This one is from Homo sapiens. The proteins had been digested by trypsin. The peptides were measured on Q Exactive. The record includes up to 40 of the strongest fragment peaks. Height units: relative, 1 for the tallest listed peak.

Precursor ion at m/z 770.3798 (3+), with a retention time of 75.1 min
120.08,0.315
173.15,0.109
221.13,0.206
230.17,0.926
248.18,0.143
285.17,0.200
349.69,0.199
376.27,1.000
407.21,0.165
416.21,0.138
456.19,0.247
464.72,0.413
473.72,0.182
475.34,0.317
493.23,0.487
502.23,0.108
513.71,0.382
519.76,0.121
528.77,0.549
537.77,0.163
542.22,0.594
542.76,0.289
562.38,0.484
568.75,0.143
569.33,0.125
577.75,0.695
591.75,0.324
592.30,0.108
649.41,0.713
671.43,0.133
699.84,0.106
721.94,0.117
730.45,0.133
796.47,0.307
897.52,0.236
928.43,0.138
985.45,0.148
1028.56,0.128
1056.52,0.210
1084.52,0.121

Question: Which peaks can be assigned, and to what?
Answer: 376.27: y1 +K(tmt), 475.34: y2 +V, 562.38: y3 +S, 649.41: y4 +S, 796.47: y5 +F, 897.52: y6 +T, 1028.56: y7 +M, 456.19: b5 2+, 513.71: b6 2+ +D, 542.22: b7 2+ +G, 591.75: b8 2+ +V, 569.33: b3-H3PO4, 285.17: b3-H3PO4 2+, 349.69: b4-H3PO4 2+, 407.21: b5-H3PO4 2+, 928.43: b6-H3PO4, 464.72: b6-H3PO4 2+, 985.45: b7-H3PO4, 493.23: b7-H3PO4 2+, 1084.52: b8-H3PO4, 542.76: b8-H3PO4 2+, 592.30: b9-H3PO4 2+, 120.08: Imm-F, 230.17: intact tag

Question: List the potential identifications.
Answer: (tmt)-RNS(ph)EDDGVVMTFSSVK(tmt) (0.99)